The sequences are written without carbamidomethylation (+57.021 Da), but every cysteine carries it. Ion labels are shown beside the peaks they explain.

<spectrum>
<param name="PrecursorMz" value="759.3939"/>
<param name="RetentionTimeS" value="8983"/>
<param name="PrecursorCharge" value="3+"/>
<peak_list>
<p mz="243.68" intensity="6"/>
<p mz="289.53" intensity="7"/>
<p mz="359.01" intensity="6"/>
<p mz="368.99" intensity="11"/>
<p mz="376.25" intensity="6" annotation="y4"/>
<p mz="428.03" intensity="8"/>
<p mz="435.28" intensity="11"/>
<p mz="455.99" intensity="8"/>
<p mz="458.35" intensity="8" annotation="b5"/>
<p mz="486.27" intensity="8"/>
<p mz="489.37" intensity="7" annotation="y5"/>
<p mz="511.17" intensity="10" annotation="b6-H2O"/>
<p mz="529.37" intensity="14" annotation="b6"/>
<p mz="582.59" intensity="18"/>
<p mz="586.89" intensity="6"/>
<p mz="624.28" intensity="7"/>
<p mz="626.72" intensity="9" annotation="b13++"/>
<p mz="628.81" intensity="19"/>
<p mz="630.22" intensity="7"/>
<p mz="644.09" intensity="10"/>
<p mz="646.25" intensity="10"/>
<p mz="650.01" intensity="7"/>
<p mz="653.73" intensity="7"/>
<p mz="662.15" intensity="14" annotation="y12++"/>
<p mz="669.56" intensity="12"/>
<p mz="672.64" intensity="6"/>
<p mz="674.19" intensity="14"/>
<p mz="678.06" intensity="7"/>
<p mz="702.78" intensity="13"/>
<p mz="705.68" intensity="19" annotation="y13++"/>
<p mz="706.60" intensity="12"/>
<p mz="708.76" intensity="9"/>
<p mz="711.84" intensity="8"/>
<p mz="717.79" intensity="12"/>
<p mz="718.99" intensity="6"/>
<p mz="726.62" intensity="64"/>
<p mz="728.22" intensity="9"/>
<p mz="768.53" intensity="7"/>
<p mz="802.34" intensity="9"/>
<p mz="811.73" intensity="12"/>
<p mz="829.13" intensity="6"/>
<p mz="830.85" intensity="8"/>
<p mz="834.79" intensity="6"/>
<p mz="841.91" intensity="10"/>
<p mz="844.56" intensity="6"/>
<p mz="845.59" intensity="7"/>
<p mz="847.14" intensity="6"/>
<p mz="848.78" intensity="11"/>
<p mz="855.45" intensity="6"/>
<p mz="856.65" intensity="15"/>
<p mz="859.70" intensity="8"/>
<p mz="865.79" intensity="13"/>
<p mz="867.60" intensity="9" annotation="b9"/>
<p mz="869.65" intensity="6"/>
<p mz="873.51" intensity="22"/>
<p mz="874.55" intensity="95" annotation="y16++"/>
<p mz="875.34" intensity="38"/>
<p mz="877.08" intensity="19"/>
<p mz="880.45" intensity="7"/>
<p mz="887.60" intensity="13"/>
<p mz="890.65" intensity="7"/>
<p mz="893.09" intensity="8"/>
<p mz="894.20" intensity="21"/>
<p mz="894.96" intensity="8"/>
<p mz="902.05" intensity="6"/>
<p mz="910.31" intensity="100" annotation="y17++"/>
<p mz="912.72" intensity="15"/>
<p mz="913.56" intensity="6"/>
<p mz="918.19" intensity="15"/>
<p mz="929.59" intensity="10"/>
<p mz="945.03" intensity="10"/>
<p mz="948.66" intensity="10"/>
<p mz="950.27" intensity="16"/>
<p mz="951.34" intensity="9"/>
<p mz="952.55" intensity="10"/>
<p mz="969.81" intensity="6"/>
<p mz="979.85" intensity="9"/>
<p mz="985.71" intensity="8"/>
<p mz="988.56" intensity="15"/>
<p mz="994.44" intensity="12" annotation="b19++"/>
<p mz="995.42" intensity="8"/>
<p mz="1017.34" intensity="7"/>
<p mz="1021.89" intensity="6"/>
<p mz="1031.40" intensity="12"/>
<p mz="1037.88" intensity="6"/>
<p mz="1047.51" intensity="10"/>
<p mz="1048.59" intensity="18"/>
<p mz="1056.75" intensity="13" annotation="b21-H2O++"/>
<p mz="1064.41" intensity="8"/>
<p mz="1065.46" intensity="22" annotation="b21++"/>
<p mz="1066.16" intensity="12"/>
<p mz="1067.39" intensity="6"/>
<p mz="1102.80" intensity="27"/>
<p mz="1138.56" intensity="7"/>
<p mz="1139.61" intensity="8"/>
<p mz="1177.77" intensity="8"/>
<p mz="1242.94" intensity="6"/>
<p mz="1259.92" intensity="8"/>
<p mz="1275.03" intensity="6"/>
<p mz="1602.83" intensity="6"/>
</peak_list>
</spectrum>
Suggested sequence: ATDAVAPQLSLANCFEVLSAAK
Estimated confidence: 99%
Molecular formula: C99H162N26O33S | Calculated mass: 2275.1518 Da | Bonds covered: 9 of 21 | Protein: Kelch repeat and BTB domain containing 11 (KBTBD11, E1BF13) | Protein positions: 236-257 | Organism: Bos taurus | Residues the ladder does not order: A1-V5, P7-L9, L11-N13, C14-V17

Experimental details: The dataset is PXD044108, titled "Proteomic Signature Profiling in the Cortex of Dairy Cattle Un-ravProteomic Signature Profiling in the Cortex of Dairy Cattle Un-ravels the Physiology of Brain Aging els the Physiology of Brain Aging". Biological source: Bos taurus. The sample: material: brain cortex; health: healthy; treatment: aged (16-24 years). The digestion used trypsin. MS instrument: LTQ Orbitrap | fragmentation: CID. Expect fragment mass errors of up to 0.5 m/z.